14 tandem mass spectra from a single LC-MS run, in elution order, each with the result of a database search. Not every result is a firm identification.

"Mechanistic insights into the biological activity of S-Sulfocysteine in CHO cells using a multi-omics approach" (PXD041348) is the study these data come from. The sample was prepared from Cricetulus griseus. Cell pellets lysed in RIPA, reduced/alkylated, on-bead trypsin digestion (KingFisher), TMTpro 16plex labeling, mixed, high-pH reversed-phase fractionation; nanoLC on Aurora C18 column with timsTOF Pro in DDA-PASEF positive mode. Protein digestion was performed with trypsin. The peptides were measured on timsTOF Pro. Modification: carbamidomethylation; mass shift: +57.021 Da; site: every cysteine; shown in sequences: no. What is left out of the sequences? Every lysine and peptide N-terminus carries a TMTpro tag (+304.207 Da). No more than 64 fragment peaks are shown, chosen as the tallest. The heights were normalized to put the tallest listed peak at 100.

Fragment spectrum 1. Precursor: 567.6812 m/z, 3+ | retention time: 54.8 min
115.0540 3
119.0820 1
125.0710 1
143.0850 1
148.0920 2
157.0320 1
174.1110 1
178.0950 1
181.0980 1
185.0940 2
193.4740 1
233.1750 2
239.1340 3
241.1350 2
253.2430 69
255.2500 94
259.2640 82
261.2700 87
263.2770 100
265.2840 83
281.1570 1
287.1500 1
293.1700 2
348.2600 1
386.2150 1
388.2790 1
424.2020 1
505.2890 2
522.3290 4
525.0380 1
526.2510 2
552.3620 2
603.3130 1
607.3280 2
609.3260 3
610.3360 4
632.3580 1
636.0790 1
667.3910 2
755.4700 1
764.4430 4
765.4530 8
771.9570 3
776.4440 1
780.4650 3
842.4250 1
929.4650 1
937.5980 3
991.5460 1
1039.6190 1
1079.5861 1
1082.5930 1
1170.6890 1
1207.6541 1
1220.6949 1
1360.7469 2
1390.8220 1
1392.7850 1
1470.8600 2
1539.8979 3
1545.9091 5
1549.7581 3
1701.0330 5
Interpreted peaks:
552.3620 y(2)
667.3910 y(3)
764.4430 y(4)
505.2890 b(2)
937.5980 b(3)
348.2600 a(1)
1701.0330 p
Call: AEKPDTK, 0.90
Calculated monoisotopic mass: 1700.0290 Da; Share of listed intensity explained: 3%

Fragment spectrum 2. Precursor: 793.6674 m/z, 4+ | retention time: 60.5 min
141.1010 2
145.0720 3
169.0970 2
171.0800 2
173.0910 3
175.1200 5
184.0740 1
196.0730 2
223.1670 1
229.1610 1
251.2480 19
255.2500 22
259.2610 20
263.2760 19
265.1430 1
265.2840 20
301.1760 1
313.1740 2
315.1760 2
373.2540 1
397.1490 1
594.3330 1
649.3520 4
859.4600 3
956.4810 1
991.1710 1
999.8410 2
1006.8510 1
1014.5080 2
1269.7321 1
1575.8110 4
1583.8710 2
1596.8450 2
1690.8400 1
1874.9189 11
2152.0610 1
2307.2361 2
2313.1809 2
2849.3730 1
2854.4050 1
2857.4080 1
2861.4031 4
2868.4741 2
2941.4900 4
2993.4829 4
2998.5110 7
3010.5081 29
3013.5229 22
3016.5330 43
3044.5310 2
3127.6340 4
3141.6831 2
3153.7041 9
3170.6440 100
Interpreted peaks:
175.1200 y(1)
859.4600 y(8)
594.3330 y(11)^2
1575.8110 y(15)
1690.8400 y(16)
1874.9189 y(18)
2307.2361 y(19)
1596.8450 b(12)
2313.1809 b(19)
999.8410 b(26)^3
Call: GSSGGSGAKPSDTASEATRPATSTLNR, 0.90
Calculated monoisotopic mass: 3170.6413 Da; Share of listed intensity explained: 8%

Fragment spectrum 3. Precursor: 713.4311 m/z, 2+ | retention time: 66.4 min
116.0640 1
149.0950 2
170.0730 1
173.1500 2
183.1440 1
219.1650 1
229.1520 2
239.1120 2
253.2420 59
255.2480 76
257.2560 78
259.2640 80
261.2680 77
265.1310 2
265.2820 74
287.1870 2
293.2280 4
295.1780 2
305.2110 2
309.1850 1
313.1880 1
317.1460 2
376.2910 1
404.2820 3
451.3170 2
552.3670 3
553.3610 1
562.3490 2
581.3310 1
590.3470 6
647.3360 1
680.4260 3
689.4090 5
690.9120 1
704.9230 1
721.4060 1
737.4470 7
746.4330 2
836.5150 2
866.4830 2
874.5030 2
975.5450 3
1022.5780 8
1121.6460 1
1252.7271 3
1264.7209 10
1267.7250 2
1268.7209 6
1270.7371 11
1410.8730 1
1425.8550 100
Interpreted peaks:
451.3170 y(1)
552.3670 y(2)
680.4260 y(3)
737.4470 y(4)
836.5150 y(5)
1022.5780 y(7)
404.2820 b(1)
590.3470 b(3)
689.4090 b(4)
746.4330 b(5)
975.5450 b(7)
376.2910 a(1)
562.3490 a(3)
704.9230 p-NH3^2
1425.8550 p
Call: VGEVGQTK, 0.90
Calculated monoisotopic mass: 1424.8484 Da; Share of listed intensity explained: 22%; Protein: Poly [ADP-ribose] polymerase (Parp3, G3H896)

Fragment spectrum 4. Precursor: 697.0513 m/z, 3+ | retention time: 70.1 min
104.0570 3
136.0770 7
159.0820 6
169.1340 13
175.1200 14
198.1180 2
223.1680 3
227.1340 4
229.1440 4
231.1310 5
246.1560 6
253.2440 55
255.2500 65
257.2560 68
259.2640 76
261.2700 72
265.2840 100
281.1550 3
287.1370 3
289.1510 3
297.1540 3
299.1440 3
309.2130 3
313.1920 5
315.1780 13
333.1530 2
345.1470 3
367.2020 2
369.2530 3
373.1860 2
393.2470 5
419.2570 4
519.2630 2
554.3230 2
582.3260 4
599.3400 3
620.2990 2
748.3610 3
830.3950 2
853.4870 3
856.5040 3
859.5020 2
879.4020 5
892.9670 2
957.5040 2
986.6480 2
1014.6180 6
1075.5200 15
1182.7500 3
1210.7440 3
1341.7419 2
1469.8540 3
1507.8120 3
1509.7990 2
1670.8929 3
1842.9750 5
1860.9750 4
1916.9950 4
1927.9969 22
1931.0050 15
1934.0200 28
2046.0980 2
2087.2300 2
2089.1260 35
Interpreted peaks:
175.1200 y(1)
246.1560 y(2)
620.2990 y(6)
748.3610 y(7)
879.4020 y(8)
1075.5200 y(10)
1507.8120 y(11)
1670.8929 y(12)
419.2570 b(1)
582.3260 b(2)
1014.6180 b(3)
1210.7440 b(5)
1469.8540 b(7)
554.3230 a(2)
1182.7500 a(5)
2089.1260 p
136.0770 Imm-Y
Call: NYKPVMQTTGDAR, 0.90
Calculated monoisotopic mass: 2088.1283 Da; Share of listed intensity explained: 16%; Protein: Neutral cholesterol ester hydrolase 1 (Nceh1, G3H6H1)

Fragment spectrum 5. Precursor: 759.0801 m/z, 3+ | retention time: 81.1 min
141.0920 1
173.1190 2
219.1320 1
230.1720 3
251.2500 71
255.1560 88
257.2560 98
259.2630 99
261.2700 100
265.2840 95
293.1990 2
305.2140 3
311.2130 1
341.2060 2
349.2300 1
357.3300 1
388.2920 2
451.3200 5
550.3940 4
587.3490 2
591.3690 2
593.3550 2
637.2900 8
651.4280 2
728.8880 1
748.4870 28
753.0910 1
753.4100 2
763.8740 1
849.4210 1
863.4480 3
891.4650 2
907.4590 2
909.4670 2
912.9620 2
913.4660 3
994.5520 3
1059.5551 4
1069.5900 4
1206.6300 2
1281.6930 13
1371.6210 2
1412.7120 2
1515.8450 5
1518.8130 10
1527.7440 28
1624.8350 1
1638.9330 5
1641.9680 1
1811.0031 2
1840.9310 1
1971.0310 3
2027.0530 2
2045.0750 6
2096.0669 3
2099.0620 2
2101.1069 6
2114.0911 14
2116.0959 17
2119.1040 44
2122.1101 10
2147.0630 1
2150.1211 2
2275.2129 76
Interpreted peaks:
451.3200 y(1)
550.3940 y(2)
651.4280 y(3)
748.4870 y(4)
994.5520 y(6)
1206.6300 y(8)
1638.9330 y(9)
1811.0031 y(11)
637.2900 b(3)
1069.5900 b(4)
1281.6930 b(6)
1412.7120 b(7)
1527.7440 b(8)
912.9620 b(11)^2
753.4100 p-NH3^3
2275.2129 p
305.2140 tag ion
Call: CGDKPDMDPTVK, 0.90
Calculated monoisotopic mass: 2274.2170 Da; Share of listed intensity explained: 21%; Protein: Elongator complex protein 1 (Elp1, G3H9F5)

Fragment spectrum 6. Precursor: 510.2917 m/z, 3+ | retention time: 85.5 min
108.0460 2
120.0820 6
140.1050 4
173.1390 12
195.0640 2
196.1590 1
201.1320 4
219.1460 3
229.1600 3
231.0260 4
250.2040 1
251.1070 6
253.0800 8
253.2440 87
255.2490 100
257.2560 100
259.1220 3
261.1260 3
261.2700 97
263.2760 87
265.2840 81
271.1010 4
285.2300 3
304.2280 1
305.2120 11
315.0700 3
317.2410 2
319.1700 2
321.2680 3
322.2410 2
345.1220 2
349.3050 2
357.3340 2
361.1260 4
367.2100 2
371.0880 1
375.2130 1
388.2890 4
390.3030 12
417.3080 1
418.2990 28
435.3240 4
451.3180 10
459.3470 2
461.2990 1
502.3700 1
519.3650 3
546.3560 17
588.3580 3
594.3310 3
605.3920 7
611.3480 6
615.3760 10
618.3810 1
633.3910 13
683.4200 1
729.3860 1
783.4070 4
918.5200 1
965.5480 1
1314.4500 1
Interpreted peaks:
451.3180 y(1)
611.3480 y(2)
783.4070 y(4)
418.2990 b(1)
546.3560 b(2)
633.3910 b(3)
918.5200 b(6)
594.3310 y(2)-NH3
615.3760 b(3)-H2O
390.3030 a(1)
605.3920 a(3)
305.2120 tag ion
Call: IQSLGDCK, 0.90
Calculated monoisotopic mass: 1527.8576 Da; Share of listed intensity explained: 15%; Protein: Alanine--tRNA ligase (Aars1, G3IG23)

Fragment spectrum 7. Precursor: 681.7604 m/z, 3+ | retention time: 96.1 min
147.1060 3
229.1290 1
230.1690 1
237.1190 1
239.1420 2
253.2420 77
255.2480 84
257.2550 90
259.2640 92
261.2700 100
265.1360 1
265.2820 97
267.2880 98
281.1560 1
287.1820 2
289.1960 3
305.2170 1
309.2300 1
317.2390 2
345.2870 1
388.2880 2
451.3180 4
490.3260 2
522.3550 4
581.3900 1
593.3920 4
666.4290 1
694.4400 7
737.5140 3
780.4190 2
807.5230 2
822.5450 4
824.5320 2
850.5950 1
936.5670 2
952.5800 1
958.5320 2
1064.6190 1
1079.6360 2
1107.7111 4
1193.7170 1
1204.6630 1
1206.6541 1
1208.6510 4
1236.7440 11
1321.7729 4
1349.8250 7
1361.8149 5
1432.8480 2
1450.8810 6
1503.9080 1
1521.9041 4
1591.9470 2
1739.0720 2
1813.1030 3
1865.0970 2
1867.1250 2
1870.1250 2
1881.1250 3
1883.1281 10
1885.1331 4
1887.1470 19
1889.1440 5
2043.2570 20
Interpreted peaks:
451.3180 y(1)
522.3550 y(2)
593.3920 y(3)
694.4400 y(4)
807.5230 y(5)
936.5670 y(6)
1064.6190 y(7)
737.5140 b(1)
850.5950 b(2)
490.3260 b(3)^2
1107.7111 b(4)
1236.7440 b(5)
1349.8250 b(6)
1450.8810 b(7)
1521.9041 b(8)
1432.8480 b(7)-H2O
1503.9080 b(8)-H2O
2043.2570 p
Call: KIEQELTAAK, 0.90
Calculated monoisotopic mass: 2042.2557 Da; Share of listed intensity explained: 10%

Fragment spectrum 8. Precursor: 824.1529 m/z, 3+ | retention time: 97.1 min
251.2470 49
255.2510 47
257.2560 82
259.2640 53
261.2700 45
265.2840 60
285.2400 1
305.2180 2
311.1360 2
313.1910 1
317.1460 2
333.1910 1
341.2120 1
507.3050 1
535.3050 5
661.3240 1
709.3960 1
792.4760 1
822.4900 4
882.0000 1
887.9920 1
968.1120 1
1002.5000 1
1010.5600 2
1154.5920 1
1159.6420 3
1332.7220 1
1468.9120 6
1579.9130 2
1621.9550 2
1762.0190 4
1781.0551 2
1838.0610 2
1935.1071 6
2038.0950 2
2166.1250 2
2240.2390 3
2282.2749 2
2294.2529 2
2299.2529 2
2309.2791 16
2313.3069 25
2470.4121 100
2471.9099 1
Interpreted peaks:
709.3960 y(3)
822.4900 y(4)
1468.9120 y(7)
792.4760 y(8)^2
535.3050 b(2)
1002.5000 b(7)
1762.0190 b(11)
1010.5600 b(13)^2
507.3050 a(2)
2470.4121 p
Call: TEPPSADKTLLEEK, 0.90
Calculated monoisotopic mass: 2469.4148 Da; Share of listed intensity explained: 23%

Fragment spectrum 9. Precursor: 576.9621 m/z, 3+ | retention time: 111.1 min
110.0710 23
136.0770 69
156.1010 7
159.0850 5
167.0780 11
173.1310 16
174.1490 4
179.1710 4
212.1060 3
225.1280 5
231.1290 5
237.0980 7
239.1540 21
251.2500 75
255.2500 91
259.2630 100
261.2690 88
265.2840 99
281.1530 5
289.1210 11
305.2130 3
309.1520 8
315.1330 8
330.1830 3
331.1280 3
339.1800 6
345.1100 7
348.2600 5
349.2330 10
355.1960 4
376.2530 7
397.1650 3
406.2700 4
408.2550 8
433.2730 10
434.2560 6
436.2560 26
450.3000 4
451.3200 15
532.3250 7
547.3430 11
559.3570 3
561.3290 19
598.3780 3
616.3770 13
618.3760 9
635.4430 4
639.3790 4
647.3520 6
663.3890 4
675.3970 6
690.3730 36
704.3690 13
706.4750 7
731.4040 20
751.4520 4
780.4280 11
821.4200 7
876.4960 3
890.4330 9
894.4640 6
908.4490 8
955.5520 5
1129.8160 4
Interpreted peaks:
559.3570 y(5)
616.3770 y(6)
731.4040 y(7)
894.4640 y(8)
436.2560 b(1)
647.3520 b(3)
704.3690 b(4)
598.3780 y(6)-H2O
408.2550 a(1)
136.0770 Imm-Y
305.2130 tag ion
Call: MPNGMYDGSALIR, 0.99
Calculated monoisotopic mass: 1727.8660 Da; Share of listed intensity explained: 17%
Looks chimeric with: AGQEMSLAALK (3+), giving b(2) 433.2730, y(1) 451.3200, b(3) 561.3290, y(3) 635.4430, b(4) 690.3730, y(4) 706.4750, b(6) 908.4490

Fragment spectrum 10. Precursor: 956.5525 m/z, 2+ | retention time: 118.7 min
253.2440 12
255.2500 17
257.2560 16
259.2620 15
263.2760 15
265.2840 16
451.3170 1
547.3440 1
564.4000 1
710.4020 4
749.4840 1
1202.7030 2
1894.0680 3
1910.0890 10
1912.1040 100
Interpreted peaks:
451.3170 y(1)
564.4000 y(2)
749.4840 y(4)
1202.7030 y(8)
547.3440 b(2)
710.4020 b(3)
1912.1040 p
Call: ELYPNLEGQLK, 0.90
Calculated monoisotopic mass: 1911.0963 Da; Share of listed intensity explained: 52%

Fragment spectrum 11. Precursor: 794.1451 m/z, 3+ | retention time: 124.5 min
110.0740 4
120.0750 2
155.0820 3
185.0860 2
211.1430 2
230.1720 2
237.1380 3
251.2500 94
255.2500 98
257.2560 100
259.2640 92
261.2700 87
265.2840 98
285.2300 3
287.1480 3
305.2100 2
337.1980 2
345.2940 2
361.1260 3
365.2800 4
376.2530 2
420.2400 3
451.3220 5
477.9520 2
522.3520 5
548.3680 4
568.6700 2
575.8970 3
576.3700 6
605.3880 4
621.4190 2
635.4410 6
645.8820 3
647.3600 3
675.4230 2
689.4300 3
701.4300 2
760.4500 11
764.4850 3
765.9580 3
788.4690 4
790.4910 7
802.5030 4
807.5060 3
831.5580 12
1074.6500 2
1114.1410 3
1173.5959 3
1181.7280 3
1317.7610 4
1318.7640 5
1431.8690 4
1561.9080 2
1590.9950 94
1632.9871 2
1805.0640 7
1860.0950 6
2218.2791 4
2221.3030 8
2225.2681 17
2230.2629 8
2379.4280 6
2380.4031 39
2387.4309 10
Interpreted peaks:
451.3220 y(1)
575.8970 y(5)^2
1805.0640 y(11)
376.2530 b(1)
576.3700 b(3)
788.4690 p-NH3^3
Call: ASLPDVDLDLKGPK, 0.90
Calculated monoisotopic mass: 2379.4195 Da; Share of listed intensity explained: 3%

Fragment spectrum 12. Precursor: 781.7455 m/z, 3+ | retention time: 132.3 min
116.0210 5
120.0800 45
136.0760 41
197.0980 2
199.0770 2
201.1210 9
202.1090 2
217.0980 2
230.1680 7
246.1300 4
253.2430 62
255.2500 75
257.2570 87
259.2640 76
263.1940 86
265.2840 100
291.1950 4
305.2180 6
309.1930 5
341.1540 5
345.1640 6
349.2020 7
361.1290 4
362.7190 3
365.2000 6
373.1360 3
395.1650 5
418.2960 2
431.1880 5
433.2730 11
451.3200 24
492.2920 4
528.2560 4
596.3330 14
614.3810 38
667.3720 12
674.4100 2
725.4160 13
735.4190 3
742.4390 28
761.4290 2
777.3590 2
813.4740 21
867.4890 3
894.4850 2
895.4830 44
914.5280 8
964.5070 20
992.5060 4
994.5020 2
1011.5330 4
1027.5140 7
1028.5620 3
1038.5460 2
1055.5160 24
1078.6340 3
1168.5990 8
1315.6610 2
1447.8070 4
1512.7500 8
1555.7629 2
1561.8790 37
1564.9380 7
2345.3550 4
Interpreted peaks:
451.3200 y(1)
614.3810 y(2)
742.4390 y(3)
813.4740 y(4)
914.5280 y(5)
1028.5620 y(6)
433.2730 b(1)
596.3330 b(2)
667.3720 b(3)
895.4830 b(5)
1055.5160 b(6)
1168.5990 b(7)
1315.6610 b(8)
725.4160 y(3)-NH3
1011.5330 y(6)-NH3
1512.7500 b(10)-H2O
867.4890 a(5)
1027.5140 a(6)
120.0800 Imm-F
136.0760 Imm-Y
Call: QYADICLFNTAQYK, 0.99
Calculated monoisotopic mass: 2342.2226 Da; Share of listed intensity explained: 34%

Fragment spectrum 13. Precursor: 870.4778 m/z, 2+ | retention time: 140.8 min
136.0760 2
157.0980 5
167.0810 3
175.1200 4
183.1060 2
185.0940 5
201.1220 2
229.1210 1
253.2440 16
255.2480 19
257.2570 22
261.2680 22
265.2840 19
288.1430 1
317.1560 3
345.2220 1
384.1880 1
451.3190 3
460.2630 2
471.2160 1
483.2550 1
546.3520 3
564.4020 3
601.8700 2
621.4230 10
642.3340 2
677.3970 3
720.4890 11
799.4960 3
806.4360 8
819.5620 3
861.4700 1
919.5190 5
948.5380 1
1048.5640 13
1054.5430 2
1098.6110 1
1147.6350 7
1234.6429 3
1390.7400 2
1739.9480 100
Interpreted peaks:
175.1200 y(1)
345.2220 y(3)
799.4960 y(7)
1098.6110 y(10)
642.3340 b(3)
1054.5430 b(7)
861.4700 p-H2O^2
1739.9480 p
136.0760 Imm-Y
Call: SYSPSDLVELVAR, 0.90
Calculated monoisotopic mass: 1738.9426 Da; Share of listed intensity explained: 37%; Protein: Elongator complex protein 3 (Elp3, G3I6L2)
Looks chimeric with: QLMELEVSSSPSAQVVGLK (3+), giving y(1) 451.3190, b(2) 546.3520, y(2) 564.4020, y(3) 621.4230, b(3) 677.3970, y(4) 720.4890, b(4) 806.4360, y(5) 819.5620, b(5) 919.5190, b(6) 1048.5640, b(7) 1147.6350

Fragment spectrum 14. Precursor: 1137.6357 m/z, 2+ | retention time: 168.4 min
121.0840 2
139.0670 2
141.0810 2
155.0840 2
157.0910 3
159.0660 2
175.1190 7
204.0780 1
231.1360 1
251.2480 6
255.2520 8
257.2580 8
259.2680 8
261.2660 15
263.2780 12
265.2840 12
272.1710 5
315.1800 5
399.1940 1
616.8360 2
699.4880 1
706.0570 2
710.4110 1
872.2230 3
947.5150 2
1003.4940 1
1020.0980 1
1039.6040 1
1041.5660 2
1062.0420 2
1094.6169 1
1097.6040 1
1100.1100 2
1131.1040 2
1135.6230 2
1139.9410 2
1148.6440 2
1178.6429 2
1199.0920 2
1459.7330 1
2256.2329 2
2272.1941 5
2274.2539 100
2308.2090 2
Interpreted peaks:
175.1190 y(1)
272.1710 y(2)
710.4110 y(6)
2274.2539 p
Call: ILQTNITDDFVIPLDPR, 0.60 or ELNQPVQGPLTHRDIPR, 0.10 or none of these, 0.30